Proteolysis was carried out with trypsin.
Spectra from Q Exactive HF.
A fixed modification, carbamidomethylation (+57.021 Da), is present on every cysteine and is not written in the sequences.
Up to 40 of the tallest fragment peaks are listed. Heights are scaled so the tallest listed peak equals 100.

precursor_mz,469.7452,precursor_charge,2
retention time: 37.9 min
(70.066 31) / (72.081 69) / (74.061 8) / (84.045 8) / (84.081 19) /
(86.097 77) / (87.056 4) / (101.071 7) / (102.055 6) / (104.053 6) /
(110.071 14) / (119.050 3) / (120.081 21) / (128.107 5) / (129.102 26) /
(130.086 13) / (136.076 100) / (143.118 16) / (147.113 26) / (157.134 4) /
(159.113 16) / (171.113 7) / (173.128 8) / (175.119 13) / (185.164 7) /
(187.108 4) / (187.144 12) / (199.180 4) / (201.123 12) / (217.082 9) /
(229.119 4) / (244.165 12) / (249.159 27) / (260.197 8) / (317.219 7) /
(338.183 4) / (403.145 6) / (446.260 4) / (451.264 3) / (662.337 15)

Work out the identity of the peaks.
147.11 → y1
260.20 → y2
317.22 → y3
446.26 → y4
662.34 → y6
129.10 → y1-H2O
130.09 → y1-NH3
249.16 → a2
143.12 → int. GI-CO
171.11 → int. GI
173.13 → int. LS-CO
201.12 → int. LS
217.08 → int. SE
403.15 → int. SEEG
84.05 → immonium E-H2O
84.08 → immonium K-NH3
86.10 → immonium L/I
102.06 → immonium E
136.08 → immonium Y

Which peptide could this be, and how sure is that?
YLSEEGIK
Match probability: 99%

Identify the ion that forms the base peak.
m/z 136.076 represents immonium Y, namely the immonium ion of tyrosine.

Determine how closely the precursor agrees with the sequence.
The theoretical m/z is 469.7451, which gives an error of +0.2 ppm.

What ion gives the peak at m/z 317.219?
m/z 317.219 is due to y3, that is, the last 3 residues (GIK), charge 1+.

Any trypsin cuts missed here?
No.